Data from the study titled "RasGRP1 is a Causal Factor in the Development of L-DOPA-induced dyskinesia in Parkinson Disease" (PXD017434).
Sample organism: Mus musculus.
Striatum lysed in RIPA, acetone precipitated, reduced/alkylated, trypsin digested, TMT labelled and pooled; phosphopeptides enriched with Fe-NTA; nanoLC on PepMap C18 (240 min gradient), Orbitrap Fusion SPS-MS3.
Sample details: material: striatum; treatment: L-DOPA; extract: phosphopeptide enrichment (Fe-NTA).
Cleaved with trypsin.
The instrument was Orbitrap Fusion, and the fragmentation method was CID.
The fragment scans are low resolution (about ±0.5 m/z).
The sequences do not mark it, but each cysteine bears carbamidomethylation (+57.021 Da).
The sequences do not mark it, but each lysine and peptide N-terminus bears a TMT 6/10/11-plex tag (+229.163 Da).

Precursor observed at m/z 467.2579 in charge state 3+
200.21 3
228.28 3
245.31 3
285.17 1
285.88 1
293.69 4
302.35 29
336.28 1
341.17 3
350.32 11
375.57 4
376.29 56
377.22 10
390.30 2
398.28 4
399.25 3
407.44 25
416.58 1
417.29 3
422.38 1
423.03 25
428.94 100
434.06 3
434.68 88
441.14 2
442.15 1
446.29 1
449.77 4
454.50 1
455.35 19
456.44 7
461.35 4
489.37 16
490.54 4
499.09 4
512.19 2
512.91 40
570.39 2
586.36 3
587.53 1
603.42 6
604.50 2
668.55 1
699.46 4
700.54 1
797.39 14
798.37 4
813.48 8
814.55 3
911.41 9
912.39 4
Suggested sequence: IGS[+79.9663]TENLK
Probability correct: 0.95
Alternative assignments: IGST[+79.9663]ENLK, probability 0.05
Same sequence; the site is what is uncertain.
PTMs: phosphorylation on S3; Theoretical neutral mass: 1398.7525 Da; Mass error: -0.5 ppm; Intensity explained: 63%; Bond coverage: 4 of 7; Source protein: Microtubule-associated protein tau (Mapt, P10637); Organism: Mus musculus; Observed mass: 1398.752 Da
Fragment ions for the leading candidate: y2^2 (245.31), y3^2 (302.35), b5-H3PO4^2 (350.32), y1 (376.29), y1+i (377.22), b6-H3PO4^2 (407.44), y5^2 (417.29), parent-H3PO4^3 (434.68), y2 (489.37), y2+i (490.54), b7^2 (512.91), b4-H3PO4 (570.39), y3-NH3 (586.36), y3-NH3+i (587.53), y3 (603.42), y3+i (604.50), b5-H3PO4 (699.46), b5-H3PO4+i (700.54), b5 (797.39), b5+i (798.37), b6-H3PO4 (813.48), b6-H3PO4+i (814.55), b6 (911.41), b6+i (912.39)